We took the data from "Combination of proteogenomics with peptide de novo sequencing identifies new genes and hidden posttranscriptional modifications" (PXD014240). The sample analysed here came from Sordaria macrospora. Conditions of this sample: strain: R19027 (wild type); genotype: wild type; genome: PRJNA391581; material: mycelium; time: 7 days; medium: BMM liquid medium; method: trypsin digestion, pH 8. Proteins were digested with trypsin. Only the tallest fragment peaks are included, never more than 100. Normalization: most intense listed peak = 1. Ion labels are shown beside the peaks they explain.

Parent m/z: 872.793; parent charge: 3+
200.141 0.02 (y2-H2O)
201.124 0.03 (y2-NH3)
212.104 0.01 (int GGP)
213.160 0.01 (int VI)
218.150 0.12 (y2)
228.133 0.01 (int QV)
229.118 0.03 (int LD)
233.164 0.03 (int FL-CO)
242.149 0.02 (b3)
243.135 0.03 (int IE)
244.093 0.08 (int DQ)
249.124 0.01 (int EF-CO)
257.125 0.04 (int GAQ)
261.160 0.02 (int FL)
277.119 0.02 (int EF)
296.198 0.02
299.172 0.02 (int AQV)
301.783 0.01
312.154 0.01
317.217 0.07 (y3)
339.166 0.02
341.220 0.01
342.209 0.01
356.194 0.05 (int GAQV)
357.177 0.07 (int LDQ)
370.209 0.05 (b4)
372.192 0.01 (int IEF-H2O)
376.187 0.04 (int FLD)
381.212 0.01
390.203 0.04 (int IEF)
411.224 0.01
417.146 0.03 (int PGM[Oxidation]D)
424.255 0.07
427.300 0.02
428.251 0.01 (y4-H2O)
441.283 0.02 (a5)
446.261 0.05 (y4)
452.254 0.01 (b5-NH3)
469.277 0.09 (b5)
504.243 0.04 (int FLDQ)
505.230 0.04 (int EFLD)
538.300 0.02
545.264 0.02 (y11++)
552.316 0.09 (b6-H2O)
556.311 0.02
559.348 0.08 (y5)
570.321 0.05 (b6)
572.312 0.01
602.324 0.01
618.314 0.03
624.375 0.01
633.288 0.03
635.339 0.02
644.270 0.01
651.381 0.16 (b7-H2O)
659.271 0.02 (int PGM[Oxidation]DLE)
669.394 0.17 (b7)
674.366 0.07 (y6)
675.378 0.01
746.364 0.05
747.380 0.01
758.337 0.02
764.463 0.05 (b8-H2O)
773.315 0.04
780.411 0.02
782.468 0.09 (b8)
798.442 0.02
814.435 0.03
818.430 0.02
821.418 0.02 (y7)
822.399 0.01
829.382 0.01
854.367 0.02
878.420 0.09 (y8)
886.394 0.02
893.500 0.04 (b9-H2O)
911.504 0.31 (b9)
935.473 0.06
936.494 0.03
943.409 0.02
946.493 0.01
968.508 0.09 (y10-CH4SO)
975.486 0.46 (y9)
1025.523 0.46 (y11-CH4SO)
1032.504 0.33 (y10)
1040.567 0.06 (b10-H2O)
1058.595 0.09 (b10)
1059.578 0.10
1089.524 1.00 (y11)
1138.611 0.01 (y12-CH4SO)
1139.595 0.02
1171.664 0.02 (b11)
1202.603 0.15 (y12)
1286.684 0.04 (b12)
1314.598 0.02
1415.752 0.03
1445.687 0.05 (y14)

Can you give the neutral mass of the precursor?
The m/z less the proton mass (1.00728), all multiplied by 3, is 2615.357 Da.

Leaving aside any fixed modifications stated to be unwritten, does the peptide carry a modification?
Modified: yes (oxidation on M19).

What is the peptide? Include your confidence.
1. LGAQVTVIEFLDQIGGPGM[Oxidation]DLEVAK (99%)

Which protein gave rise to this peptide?
Dihydrolipoyl dehydrogenase (SMACR_08297, A0A8S8ZJB7), residues 232 to 256.

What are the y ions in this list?
y2, y3, y4, y5, y6, y7, y8, y9, y10, y11, y12 and y14.

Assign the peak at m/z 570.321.
m/z: 570.321 | Ion: b6 | Description: the first 6 residues (LGAQVT), charge 1+

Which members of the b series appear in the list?
b3, b4, b5, b6, b7, b8, b9, b10, b11 and b12.